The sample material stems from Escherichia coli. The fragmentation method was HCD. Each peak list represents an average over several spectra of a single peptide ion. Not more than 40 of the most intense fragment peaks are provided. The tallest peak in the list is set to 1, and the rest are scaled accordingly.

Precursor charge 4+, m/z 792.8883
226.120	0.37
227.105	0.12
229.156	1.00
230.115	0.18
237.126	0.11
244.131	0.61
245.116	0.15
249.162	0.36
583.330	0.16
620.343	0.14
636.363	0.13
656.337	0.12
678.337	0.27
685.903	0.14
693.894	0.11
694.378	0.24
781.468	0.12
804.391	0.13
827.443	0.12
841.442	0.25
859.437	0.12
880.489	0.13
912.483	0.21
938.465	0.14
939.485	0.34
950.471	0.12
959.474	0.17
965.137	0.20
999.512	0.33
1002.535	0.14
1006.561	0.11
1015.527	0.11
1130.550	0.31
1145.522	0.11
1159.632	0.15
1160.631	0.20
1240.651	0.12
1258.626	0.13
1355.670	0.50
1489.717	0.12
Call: IAATMEN[Deamidated]AQKGEIMPNIPQMSAFWYAVR, probability 80% or IAATMENAQKGEIMPN[Deamidated]IPQMSAFWYAVR, probability 5%
Organism: Escherichia coli
Ion assignments, taking the likeliest candidate: int AAT 244.13, y(11) 1355.67, int AAT-H2O 226.12, y(8) 999.51, y(9) 1130.55, y(11)²⁺ 678.34, y(6) 841.44, y(5) 694.38, y(7) 912.48, y(10) 1258.63, b(14) 1489.72